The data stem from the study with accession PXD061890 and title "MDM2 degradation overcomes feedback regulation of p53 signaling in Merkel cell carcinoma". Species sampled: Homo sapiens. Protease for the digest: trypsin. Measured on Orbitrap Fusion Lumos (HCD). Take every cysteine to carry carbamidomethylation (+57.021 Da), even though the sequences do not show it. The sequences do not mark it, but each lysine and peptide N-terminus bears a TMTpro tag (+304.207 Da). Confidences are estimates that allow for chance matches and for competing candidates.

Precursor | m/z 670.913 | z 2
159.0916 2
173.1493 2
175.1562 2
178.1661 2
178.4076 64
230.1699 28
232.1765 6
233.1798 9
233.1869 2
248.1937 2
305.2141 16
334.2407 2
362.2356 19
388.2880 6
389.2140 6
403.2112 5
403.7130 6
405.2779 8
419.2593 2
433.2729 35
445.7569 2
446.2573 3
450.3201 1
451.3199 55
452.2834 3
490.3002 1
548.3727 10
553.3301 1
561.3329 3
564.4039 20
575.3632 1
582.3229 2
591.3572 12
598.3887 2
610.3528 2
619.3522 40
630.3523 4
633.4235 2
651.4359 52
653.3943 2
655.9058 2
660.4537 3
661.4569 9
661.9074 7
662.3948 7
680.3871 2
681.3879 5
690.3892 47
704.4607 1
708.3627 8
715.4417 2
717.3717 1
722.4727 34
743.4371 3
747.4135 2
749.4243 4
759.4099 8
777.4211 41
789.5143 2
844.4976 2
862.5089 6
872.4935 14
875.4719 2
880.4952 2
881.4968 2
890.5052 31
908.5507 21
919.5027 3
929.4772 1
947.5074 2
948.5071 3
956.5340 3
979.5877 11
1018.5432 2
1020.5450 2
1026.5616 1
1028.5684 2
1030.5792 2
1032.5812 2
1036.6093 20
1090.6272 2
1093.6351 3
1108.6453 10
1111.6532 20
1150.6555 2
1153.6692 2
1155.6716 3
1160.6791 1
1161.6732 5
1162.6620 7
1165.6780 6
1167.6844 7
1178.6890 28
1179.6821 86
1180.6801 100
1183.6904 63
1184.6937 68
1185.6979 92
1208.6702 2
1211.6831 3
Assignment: GAWASLK (99%)
Mods: only the fixed ones | Calculated mass: 1339.8109 Da | Share of listed intensity explained: 39% | Bond coverage: 6 of 6 | From protein: A-kinase anchor protein 5 (AKAP5, P24588) | Residues: 77-83 | Species: Homo sapiens | Precursor neutral mass: 1339.811 Da
Marked peaks:
- y1, 451.3199
- y2, 564.4039
- y3, 651.4359
- y4, 722.4727
- y5, 908.5507
- y6, 979.5877
- y6++, 490.3002
- b1, 362.2356
- b2, 433.2729
- b3, 619.3522
- b4, 690.3892
- b5, 777.4211
- b6, 890.5052
- y3-H2O, 633.4235
- y4-H2O, 704.4607
- b5-H2O, 759.4099
- b6-H2O, 872.4935
- a1, 334.2407
- a2, 405.2779
- a3, 591.3572
- a5, 749.4243
- a6, 862.5089
- parent-H2O++, 661.9074
- parent-NH3++, 662.3948
- W immonium, 159.0916
- cleaved tag, 305.2141
Apparently also in the isolation window: FTGAPLK, 2+, precursor 671.42. Ions: b2 553.3301, b3 610.3528, y3 661.4569, b4 681.3879, y5 789.5143